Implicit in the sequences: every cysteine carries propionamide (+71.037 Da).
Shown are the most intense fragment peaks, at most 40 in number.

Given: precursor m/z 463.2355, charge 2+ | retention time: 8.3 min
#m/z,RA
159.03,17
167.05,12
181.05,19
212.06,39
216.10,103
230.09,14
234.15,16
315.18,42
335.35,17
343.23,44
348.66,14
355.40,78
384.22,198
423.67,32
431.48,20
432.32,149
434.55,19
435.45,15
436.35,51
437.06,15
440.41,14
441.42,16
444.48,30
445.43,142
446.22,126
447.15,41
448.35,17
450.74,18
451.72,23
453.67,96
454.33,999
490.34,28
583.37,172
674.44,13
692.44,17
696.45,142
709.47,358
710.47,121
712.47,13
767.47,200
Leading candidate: GTAIM[Oxidation]TTSK
Certainty: 99%
Mods: oxidation on M5
Bond coverage: 5 of 8
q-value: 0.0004
Measured neutral mass: 924.456 Da
Stretches of unproven order: G1-T2, S8-K9
Fragment assignments: 212.06 (b3-H2O), 315.18 (a4), 343.23 (b4), 384.22 (y7²⁺), 436.35 (y4), 454.33 (precursor-H2O²⁺), 490.34 (b5), 583.37 (y5), 692.44 (b7), 696.45 (y6), 767.47 (y7)

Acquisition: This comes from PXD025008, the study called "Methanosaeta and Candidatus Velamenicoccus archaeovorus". The sample: run type: fraction series; organism: Methanosaeta and Candidatus Velamenicoccus archaeovorus (enrichment culture); material: cells; medium: methanogenic medium with limonene as carbon source; fraction: gel slice 10. Peptides were generated by digestion with trypsin. The peptide ions were fragmented by CID; the mass spectrometer was LTQ Orbitrap Velos. The fragment scans are low resolution (about ±0.5 m/z).